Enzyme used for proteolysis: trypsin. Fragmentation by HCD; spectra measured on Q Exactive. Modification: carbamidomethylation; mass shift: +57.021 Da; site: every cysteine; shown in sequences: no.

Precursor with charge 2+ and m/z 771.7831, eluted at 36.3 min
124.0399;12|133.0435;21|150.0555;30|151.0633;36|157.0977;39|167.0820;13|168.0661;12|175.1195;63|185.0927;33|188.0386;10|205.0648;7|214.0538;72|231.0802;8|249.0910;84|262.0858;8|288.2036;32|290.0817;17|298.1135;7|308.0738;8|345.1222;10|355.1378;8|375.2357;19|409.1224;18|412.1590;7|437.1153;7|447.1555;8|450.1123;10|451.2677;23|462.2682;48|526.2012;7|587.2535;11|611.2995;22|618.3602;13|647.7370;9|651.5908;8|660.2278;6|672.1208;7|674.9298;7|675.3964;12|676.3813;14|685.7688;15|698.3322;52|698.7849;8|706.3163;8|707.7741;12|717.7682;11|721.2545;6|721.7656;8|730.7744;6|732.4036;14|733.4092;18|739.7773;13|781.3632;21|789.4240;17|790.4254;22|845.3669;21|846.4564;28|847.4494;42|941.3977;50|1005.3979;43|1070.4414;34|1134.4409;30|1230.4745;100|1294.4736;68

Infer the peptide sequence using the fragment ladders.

The precursor, m/z 771.7831 with charge state 2+, has neutral mass 1541.552 Da.

For the y series, read from the C-terminus and start from water plus a proton (19.018):
y1 175.1195: +156.1017 = R
y2 288.2036: +113.0841 = L/I
y3 451.2677: +163.0641 = Y
y4 611.2995: +160.0318 = C(+57.02)
y5 698.3322: +87.0327 = S
y6 845.3669: +147.0347 = M(+15.99)
y7 1005.3979: +160.0310 = C(+57.02)
y8 1134.4409: +129.0430 = E
y9 1294.4736: +160.0327 = C(+57.02)
Between the last y ion and the whole peptide (MH+): 248.09 = possibly M(+15.99) + T (order not shown)

b series (read from the N-terminus; start 1.007, a proton):
b2 249.0910: +248.0837 = possibly M(+15.99) + T (order not shown)
b3 409.1224: +160.0314 = C(+57.02)

From these steps alone: {248.0837}CECM[Oxidation]SCYLR. Any L could be I.

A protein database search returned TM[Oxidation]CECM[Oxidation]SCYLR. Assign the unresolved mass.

TM[Oxidation] accounts for the 248.0837 gap (calc. 248.083).
Total: 1541.544 Da calculated, 1541.552 Da from the precursor.

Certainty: confident
Identified fragments: 133.0435: C(cam) immonium; 175.1195: y1+; 185.0927: b2-CH4SO+; 231.0802: b2-H2O+; 249.0910: b2+; 288.2036: y2+; 345.1222: b3-CH4SO+; 409.1224: b3+; 437.1153: int. M[Oxidation]CE; 450.1123: int. CEC; 451.2677: y3+; 611.2995: y4+; 647.7370: y9++; 698.3322: y5+; 721.2545: y10++; 739.7773: precursor-CH4SO++; 781.3632: y6-CH4SO+; 845.3669: y6+; 941.3977: y7-CH4SO+; 1005.3979: y7+; 1070.4414: y8-CH4SO+; 1134.4409: y8+; 1230.4745: y9-CH4SO+; 1294.4736: y9+